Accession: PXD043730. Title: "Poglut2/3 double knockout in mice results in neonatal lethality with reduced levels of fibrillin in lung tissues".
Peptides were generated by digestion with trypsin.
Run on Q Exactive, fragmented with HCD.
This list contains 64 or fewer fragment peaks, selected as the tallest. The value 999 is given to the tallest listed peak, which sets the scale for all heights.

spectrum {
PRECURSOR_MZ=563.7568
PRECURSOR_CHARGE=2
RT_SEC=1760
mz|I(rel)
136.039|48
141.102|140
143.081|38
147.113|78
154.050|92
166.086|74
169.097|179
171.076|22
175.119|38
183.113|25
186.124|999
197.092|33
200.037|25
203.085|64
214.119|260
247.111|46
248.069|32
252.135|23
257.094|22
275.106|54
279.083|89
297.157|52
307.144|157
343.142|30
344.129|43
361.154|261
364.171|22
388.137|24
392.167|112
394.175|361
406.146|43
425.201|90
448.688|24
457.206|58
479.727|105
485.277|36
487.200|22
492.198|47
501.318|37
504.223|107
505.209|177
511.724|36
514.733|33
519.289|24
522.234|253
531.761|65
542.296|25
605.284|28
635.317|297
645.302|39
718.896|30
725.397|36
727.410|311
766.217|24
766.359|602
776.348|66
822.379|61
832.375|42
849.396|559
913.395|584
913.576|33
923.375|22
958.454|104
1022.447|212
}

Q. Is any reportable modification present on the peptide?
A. Reportable modification: yes; oxidation on M3 and carbamidomethylation on C8.

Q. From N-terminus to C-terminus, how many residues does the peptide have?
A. Residue count: 9.

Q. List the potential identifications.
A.
* NVM[Oxidation]MIQSC[Carbamidomethyl]K - 99%

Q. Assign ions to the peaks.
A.
- 147.113: y(1)
- 307.144: y(2)
- 394.175: y(3)
- 522.234: y(4)
- 635.317: y(5)
- 766.359: y(6)
- 913.395: y(7)
- 214.119: b(2)
- 361.154: b(3)
- 492.198: b(4)
- 605.284: b(5)
- 504.223: y(4)-H2O
- 505.209: y(4)-NH3
- 849.396: y(7)-CH4SO
- 448.688: y(7)-NH3^2
- 197.092: b(2)-NH3
- 297.157: b(3)-CH4SO
- 343.142: b(3)-H2O
- 344.129: b(3)-NH3
- 186.124: a(2)
- 531.761: precursor-CH4SO^2
- 247.111: internal VM[Oxidation]
- 248.069: internal SC[Carbamidomethyl]
- 279.083: internal M[Oxidation]M
- 392.167: internal M[Oxidation]MI

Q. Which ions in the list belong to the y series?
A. y1, y2, y3, y4, y5, y6 and y7.

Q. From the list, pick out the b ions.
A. b2, b3, b4 and b5.

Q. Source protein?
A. CCN family member 1 (Ccn1, P18406), residues 344 to 352.